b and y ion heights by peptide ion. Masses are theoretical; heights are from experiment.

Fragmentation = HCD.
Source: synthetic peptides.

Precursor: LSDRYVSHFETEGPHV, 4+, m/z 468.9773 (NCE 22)
<peaks>
  (587.2726 999) [y15+++]
  (558.2620 149) [y14+++]
  (409.2194 37) [y4+]
  (639.3097 30) [y6+]
  (412.1999 26) [b10+++]
  (668.3200 22) [b11++]
  (617.7962 19) [b10++]
  (570.2595 18) [y10++]
  (479.7407 17) [b8++]
  (201.1234 17) [b2+]
  (768.3522 16) [y7+]
  (458.2140 13) [y8++]
  (538.2620 13) [y5+]
  (519.9197 10) [y13+++]
  (915.4207 8) [y8+]
  (352.1979 8) [y3+]
  (255.1452 8) [y2+]
  (761.3521 6) [b13++]
  (118.0863 5) [y1+]
  (585.9410 5) [b15+++]
  (553.2749 4) [b9++]
  (320.1585 4) [y6++]
  (320.1629 4) [b8+++]
  (488.8966 4) [b12+++]
  (619.7936 4) [y11++]
  (369.1857 3) [b9+++]
  (367.6952 3) [b6++]
  (318.1610 3) [b5++]
  (205.1133 2) [y4++]
  (821.4152 2) [b7+]
  (526.7434 2) [y9++]
  (732.8413 2) [b12++]
  (236.6293 2) [b4++]
  (507.9038 2) [b13+++]
</peaks>

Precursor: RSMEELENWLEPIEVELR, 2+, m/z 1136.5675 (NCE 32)
<peaks>
  (288.2030 999) [y2+]
  (855.4935 786) [y7+]
  (1417.6416 710) [b11+]
  (175.1190 537) [y1+]
  (633.2661 309) [b5+]
  (516.3140 270) [y4+]
  (875.3928 263) [b7+]
  (504.2235 250) [b4+]
  (1984.9321 226) [b16+]
  (1756.8210 196) [b14+]
  (984.5360 162) [y8+]
  (1283.6995 158) [y10+]
  (1288.5990 153) [b10+]
</peaks>

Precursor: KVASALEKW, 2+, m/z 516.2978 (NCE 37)
<peaks>
  (333.1921 999) [y2+]
  (804.4250 529) [y7+]
  (205.0972 436) [y1+]
  (699.4036 298) [b7+]
  (462.2347 246) [y3+]
  (570.3610 224) [b6+]
  (457.2769 197) [b5+]
  (903.4935 174) [y8+]
  (228.1707 148) [b2+]
  (733.3879 147) [y6+]
  (299.2078 143) [b3+]
  (827.4985 128) [b8+]
  (575.3188 104) [y4+]
  (646.3559 92) [y5+]
  (386.2398 31) [b4+]
</peaks>

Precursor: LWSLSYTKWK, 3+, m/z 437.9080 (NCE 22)
<peaks>
  (506.7767 999) [y8++]
  (599.8164 555) [y9++]
  (300.1707 170) [b2+]
  (812.4301 142) [y6+]
  (406.7187 62) [y6++]
  (463.2607 42) [y7++]
  (562.3348 36) [y4+]
  (725.3981 31) [y5+]
  (147.1128 20) [y1+]
  (333.1921 19) [y2+]
  (925.5142 18) [y7+]
  (1012.5462 14) [y8+]
  (461.2871 14) [y3+]
  (387.2027 10) [b3+]
  (363.2027 7) [y5++]
  (281.6710 6) [y4++]
  (587.3188 4) [b5+]
  (500.2867 2) [b4+]
</peaks>

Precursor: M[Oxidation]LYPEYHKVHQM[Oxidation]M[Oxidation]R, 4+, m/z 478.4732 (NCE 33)
<peaks>
  (496.5676 999) [y11+++]
  (631.3000 361) [y9++]
  (744.3477 329) [y11++]
  (549.7684 252) [y8++]
  (695.8214 233) [y10++]
  (481.2390 190) [y7++]
  (421.2025 188) [y9+++]
  (261.1267 164) [b2+]
  (550.9221 139) [y12+++]
  (175.1190 132) [y1+]
  (366.8480 130) [y8+++]
  (424.1901 117) [b3+]
  (597.2484 110) [y4+]
  (734.3073 104) [y5+]
  (367.6573 80) [y5++]
  (833.3757 54) [y6+]
  (417.1915 50) [y6++]
  (589.2892 48) [b9++]
  (961.4706 42) [y7+]
  (469.1898 41) [y3+]
  (322.1544 33) [y2+]
  (299.1278 32) [y4++]
</peaks>

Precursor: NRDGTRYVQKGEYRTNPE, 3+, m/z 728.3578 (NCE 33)
<peaks>
  (245.1132 999) [y2+]
  (965.4323 498) [y8+]
  (702.8525 415) [b12++]
  (899.4476 396) [y15++]
  (956.9610 368) [y16++]
  (779.3682 349) [y6+]
  (386.1783 267) [b3+]
  (1093.5272 220) [y9+]
  (350.6779 185) [b6++]
  (609.8206 157) [b10++]
  (271.1513 150) [b2+]
  (1221.5858 102) [y10+]
  (545.7731 101) [b9++]
  (547.2673 97) [y9++]
  (962.4802 96) [b8+]
  (481.7438 79) [b8++]
  (908.4108 70) [y7+]
  (432.2096 53) [b7++]
  (1483.7175 49) [y12+]
  (638.3312 48) [b11++]
  (784.3842 45) [b13++]
  (1320.6543 45) [y11+]
  (616.3049 40) [y5+]
  (359.1561 40) [y3+]
  (742.3624 37) [y12++]
  (148.0604 26) [y1+]
  (544.2474 21) [b5+]
</peaks>